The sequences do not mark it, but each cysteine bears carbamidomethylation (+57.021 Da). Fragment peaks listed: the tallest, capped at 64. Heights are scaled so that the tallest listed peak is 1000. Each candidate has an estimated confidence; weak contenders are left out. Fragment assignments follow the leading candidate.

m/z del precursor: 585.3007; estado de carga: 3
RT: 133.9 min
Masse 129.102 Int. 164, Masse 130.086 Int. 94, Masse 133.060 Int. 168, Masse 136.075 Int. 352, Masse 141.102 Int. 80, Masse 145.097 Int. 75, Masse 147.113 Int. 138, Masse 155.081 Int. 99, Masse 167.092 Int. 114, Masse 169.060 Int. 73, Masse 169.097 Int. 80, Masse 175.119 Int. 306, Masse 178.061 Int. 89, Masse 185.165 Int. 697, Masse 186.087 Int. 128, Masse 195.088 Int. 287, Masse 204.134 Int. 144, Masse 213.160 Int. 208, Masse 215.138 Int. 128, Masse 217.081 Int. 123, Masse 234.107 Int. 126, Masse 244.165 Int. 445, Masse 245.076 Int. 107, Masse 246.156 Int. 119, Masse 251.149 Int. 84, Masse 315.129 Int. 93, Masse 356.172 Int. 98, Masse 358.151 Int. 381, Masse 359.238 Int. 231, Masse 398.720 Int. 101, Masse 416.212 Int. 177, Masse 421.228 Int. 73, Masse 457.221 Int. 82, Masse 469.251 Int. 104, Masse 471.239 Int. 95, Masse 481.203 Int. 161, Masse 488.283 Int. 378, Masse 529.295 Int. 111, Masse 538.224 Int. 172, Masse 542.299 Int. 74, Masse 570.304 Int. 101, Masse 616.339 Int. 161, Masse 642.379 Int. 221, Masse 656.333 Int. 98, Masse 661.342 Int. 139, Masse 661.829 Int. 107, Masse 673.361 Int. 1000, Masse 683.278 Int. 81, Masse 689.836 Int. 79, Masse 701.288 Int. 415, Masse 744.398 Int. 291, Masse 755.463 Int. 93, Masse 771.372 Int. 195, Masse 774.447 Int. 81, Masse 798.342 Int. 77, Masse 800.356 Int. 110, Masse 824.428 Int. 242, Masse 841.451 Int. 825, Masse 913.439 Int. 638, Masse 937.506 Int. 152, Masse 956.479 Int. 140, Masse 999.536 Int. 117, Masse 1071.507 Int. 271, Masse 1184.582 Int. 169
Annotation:
| m/z | ion |
|---|---|
| 175.12 | y1 +R |
| 246.16 | y2 +A |
| 359.24 | y3 +I |
| 488.28 | y4 +E |
| 616.34 | y5 +Q |
| 673.36 | y6 +G |
| 744.40 | y7 +A |
| 841.45 | y8 +P |
| 421.23 | y8++ |
| 956.48 | y9 +D |
| 1071.51 | y10 +D |
| 1184.58 | y11 +L |
| 689.84 | y13++ +GH |
| 771.37 | y14++ +Y |
| 213.16 | b2 +IV |
| 570.30 | b5 +YGH |
| 913.44 | b8 +LDD |
| 457.22 | b8++ |
| 656.33 | y6-NH3 |
| 824.43 | y8-NH3 |
| 185.17 | a2 |
| 141.10 | int(PA-CO) |
| 167.09 | int(GH-CO) |
| 169.10 | int(PA) |
| 186.09 | int(GQ) |
| 195.09 | int(GH) |
| 251.15 | int(HL) |
| 315.13 | int(GQE) |
| 358.15 | int(YGH) |
| 481.20 | int(HLDD) |
| 136.08 | imm Y |
Potential peptides:
1. IVYGHLDDPAGQEIAR - 0.99
Modifications: none | Elemental formula: C77H120N22O25 | Precursor error: +0.4 ppm | Matched intensity: 64% | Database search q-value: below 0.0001 | Source protein: Aconitate hydratase, mitochondrial (aco2, Q6PEI6) | Residues: 71-86 | Taxon: Danio rerio | Neutral mass: 1752.880 Da | Order not fixed by the main ion series: I1-V2, G4-H5

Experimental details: The biological material was derived from Danio rerio. Experimental condition: material: whole brain homogenate. The protein sample was treated with trypsin for digestion. Data were collected on Q Exactive.